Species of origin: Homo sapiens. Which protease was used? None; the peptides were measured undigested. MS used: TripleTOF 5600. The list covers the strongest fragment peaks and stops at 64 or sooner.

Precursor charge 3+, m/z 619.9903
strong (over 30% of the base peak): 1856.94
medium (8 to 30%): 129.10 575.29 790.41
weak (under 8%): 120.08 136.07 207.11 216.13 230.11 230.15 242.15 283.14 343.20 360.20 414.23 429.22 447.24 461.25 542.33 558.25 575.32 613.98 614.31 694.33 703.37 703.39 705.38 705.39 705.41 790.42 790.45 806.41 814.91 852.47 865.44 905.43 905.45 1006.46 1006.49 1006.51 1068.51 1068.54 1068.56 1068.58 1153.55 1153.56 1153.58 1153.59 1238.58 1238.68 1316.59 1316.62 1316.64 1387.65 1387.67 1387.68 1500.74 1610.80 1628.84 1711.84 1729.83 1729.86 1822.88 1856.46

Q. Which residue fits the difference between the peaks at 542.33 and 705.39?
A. Delta = 163.06; match: tyrosine (Y) (residue mass 163.06).

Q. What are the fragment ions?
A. 360.20: y3+, 461.25: y4+, 575.29: y5+, 703.39: y6+, 790.41: y7+, 905.45: y8+, 1006.49: y9+, 1153.56: y10+, 1316.62: y11+, 1387.65: y12+, 694.33: y12++, 1500.74: y13+, 814.91: y14++, 1729.86: y15+, 865.44: y15++, 230.15: b2+, 542.33: b5+, 705.39: b6+, 852.47: b7+, 1068.54: b9+, 558.25: y5-NH3+, 1610.80: y14-H2O+, 806.41: y14-NH3++, 1711.84: y15-H2O+, 613.98: p-H2O+++, 614.31: p-NH3+++, 343.20: int TQL, 414.23: int TQLA, 429.22: int NTGR, 120.08: imm F, 136.07: imm Y

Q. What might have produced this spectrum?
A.
  KTQLAYFTDSKNTGRQ (99%)

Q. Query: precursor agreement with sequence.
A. The theoretical value, m/z 619.9866, yields a relative error of +5.9 ppm.